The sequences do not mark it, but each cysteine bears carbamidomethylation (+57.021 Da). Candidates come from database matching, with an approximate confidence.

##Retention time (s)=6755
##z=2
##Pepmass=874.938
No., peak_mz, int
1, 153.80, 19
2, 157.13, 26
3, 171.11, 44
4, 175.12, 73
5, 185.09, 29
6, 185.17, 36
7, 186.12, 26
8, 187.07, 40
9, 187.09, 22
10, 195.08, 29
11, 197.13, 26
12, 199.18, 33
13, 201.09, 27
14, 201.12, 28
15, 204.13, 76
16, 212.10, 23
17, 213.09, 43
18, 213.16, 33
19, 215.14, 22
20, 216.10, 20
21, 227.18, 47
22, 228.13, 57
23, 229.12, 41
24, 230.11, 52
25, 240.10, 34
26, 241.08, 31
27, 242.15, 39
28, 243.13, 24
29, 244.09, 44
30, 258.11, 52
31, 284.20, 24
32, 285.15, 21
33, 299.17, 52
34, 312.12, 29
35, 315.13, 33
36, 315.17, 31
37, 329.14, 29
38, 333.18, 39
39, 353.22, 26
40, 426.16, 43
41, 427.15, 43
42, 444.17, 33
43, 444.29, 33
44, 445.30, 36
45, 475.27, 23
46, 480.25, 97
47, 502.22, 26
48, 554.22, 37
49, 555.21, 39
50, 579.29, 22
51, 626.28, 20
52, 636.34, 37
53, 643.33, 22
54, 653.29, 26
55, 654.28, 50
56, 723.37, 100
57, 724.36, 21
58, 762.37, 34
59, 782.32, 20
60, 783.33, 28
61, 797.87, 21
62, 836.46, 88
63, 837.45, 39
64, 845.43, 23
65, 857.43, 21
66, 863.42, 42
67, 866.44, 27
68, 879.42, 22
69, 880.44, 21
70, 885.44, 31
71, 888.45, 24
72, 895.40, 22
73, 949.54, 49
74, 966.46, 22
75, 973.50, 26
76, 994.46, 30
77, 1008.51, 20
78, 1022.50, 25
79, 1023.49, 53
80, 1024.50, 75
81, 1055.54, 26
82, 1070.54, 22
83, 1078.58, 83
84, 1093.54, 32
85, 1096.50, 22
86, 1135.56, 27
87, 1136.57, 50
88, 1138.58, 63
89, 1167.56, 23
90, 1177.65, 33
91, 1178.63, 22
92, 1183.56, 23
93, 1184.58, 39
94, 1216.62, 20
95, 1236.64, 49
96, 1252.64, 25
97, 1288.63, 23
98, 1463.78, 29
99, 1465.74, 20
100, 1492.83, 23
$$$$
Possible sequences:
#1 QEADQVEILSGVFEGK | very strong
Formula: C76H121N19O28; Calculated mass: 1747.8628 Da; Intensity explained: 37%; Species: Cupriavidus metallidurans; Observed mass: 1747.861 Da
Fragment assignments:
204.13,y2
333.18,y3
480.25,y4
636.34,y6
723.37,y7
836.46,y8
949.54,y9
475.27,y9++
1078.58,y10
1177.65,y11
258.11,b2
329.14,b3
444.17,b4
186.12,y2-H2O
315.17,y3-H2O
240.10,b2-H2O
241.08,b2-NH3
312.12,b3-NH3
426.16,b4-H2O
427.15,b4-NH3
554.22,b5-H2O
555.21,b5-NH3
653.29,b6-H2O
654.28,b6-NH3
782.32,b7-H2O
783.33,b7-NH3
1008.51,b9-H2O
230.11,a2
866.44,precursor-NH3++
315.13,internal-ADQ

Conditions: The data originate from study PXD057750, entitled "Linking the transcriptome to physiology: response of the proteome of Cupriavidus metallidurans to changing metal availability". Sample from Cupriavidus metallidurans CH34. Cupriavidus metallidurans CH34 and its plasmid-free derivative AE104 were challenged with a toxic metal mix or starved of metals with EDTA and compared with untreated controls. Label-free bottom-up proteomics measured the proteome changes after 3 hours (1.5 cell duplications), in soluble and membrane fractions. Sample details: medium: Tris-buffered mineral salt medium with sodium gluconate. Cleaved with trypsin. Fragmentation was carried out by HCD, with Orbitrap Exploris 480 as the instrument.